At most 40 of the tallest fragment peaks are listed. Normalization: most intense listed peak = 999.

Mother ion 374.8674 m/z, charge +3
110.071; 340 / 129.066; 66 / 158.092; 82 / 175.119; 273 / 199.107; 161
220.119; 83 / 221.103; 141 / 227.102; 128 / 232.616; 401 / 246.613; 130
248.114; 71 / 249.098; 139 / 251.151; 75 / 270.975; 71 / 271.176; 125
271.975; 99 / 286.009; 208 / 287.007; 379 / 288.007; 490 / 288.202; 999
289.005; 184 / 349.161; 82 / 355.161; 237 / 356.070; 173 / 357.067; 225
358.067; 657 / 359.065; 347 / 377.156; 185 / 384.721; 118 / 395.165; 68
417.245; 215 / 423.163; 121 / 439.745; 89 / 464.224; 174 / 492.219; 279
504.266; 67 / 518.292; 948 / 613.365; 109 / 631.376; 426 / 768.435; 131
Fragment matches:
y1 +R	175.119
y2 +L	288.202
y3 +E	417.245
y4 +T	518.292
y5 +L	631.376
y6 +H	768.435
y6(2+)	384.721
b2 +PE	227.102
b3 +Q	355.161
b4 +H	492.219
b4(2+)	246.613
y1-NH3	158.092
y2-NH3	271.176
y5-H2O	613.365
y7-H2O(2+)	439.745
y8-H2O(2+)	504.266
a2	199.107
a4	464.224
internal HL	251.151
internal EQH-H2O	377.156
internal EQH	395.165
imm H	110.071
Match: PEQHLTELR
Estimated confidence: 0.99
Modified residues: none | Formula: C48H79N15O16 | Monoisotopic mass: 1121.5829 Da | Precursor error: -2.3 ppm | Explained intensity: 58% | From protein: COP9 signalosome complex subunit 7a (COPS7A, Q9UBW8) | Measured neutral mass: 1121.580 Da | Stretches of unproven order: P1-E2

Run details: Sampled organism(s): Homo sapiens. MS2 fragmentation method: HCD.